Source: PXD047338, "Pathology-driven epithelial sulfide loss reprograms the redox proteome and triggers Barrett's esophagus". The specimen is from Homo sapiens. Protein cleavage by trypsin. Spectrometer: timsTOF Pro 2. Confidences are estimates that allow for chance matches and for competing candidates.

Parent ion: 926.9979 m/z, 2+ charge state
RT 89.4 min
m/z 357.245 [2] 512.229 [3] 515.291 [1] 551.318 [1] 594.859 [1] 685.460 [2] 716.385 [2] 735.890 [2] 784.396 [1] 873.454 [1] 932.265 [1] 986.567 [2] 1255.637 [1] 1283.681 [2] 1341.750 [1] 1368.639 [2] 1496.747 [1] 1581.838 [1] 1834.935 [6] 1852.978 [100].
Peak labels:
357.245 → y3 +IPK
685.460 → y6 +SLK
986.567 → y8 +DW
1341.750 → y12
735.890 → y13 2+ +E
512.229 → b5
1368.639 → b13
1496.747 → b14 +K
1852.978 → precursor
Peptide call: APDVEGQGLDWSLKIPK, probability 90%
Modifications: none | Chemical formula: C84H133N21O26 | Calculated mass: 1851.9731 Da | Precursor mass error: +4.4 ppm | Share of listed intensity explained: 86% | Bonds covered: 6 of 16 | From protein: Neuroblast differentiation-associated protein AHNAK (AHNAK, Q09666) | Protein positions: 1112-1128 | Protein's organism: Homo sapiens | Stretches of unproven order: A1-V4, G6-L9, D10-W11, S12-L13, I15-K17